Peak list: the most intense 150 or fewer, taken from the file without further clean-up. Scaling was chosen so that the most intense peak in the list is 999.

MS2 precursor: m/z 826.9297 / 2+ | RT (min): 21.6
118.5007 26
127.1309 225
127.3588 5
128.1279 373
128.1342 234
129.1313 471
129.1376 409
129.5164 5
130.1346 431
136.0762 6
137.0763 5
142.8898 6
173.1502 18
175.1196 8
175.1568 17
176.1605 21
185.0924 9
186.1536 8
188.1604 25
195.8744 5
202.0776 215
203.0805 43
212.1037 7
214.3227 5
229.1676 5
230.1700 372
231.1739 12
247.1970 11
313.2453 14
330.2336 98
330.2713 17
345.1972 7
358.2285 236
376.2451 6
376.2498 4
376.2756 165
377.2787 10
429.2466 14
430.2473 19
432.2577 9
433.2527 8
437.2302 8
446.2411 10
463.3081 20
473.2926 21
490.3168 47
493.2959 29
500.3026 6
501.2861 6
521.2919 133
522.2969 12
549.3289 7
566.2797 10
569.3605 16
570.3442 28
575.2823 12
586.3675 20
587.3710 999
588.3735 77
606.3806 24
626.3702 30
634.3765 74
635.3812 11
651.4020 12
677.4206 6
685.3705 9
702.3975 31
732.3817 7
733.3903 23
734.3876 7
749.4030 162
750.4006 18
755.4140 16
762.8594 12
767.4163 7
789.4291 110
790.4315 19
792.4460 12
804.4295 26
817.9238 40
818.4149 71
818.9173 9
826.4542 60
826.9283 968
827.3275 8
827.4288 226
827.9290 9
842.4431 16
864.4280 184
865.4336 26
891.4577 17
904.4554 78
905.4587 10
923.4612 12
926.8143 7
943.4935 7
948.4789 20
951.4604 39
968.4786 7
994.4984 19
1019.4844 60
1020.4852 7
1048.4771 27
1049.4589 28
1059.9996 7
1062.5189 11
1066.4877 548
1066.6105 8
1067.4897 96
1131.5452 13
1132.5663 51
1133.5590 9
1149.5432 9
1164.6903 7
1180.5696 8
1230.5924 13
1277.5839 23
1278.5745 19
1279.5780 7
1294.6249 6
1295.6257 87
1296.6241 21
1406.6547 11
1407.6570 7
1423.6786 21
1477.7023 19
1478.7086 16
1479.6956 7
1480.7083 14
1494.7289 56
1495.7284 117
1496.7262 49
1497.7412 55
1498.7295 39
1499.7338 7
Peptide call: [TMT6plex]-QYLDDSDPNK[TMT6plex]
Est. probability: 99%
Formula: C66[13C]8H115N15[15N]2O25 | Explained intensity: 83% | Bond coverage: 9 of 9 | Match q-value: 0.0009 | Peptide ends: one end was not made by the enzyme
Fragment assignments:
127.1309	reporter
128.1279	reporter
128.1342	reporter
129.1313	reporter
129.1376	reporter
130.1346	reporter
136.0762	immonium Y
212.1037	int PN
230.1700	tag ion
231.1739	tag ion isotope
330.2336	a1+
358.2285	b1+
376.2756	y1+
377.2787	y1+ isotope
473.2926	y2-NH3+
490.3168	y2+
493.2959	a2+
521.2919	b2+
522.2969	b2+ isotope
569.3605	y3-H2O+
570.3442	y3-NH3+
587.3710	y3+
588.3735	y3+ isotope
606.3806	a3+
634.3765	b3+
635.3812	b3+ isotope
685.3705	y4-NH3+
702.3975	y4+
732.3817	b4-NH3+
749.4030	b4+
750.4006	b4+ isotope
789.4291	y5+
790.4315	y5+ isotope
817.9238	precursor-H2O++
818.4149	precursor-NH3++
818.9173	precursor-NH3++ isotope
826.9283	precursor++
827.4288	precursor++ isotope
827.9290	precursor++ 2nd isotope
864.4280	b5+
865.4336	b5+ isotope
904.4554	y6+
905.4587	y6+ isotope
923.4612	a6+
951.4604	b6+
1019.4844	y7+
1020.4852	y7+ isotope
1048.4771	b7-H2O+
1049.4589	b7-NH3+
1066.4877	b7+
1067.4897	b7+ isotope
1132.5663	y8+
1277.5839	b9+
1295.6257	y9+
1296.6241	y9+ isotope

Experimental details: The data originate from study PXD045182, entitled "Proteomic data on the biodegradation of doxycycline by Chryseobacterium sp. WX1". Taxonomy: Chryseobacterium sp. P567. Conditions of this sample: strain: WX1; material: cells; time: 24 h; medium: doxycycline degradation medium. Peptides were produced with trypsin as the protease. Acquisition: HCD on Orbitrap Exploris 480.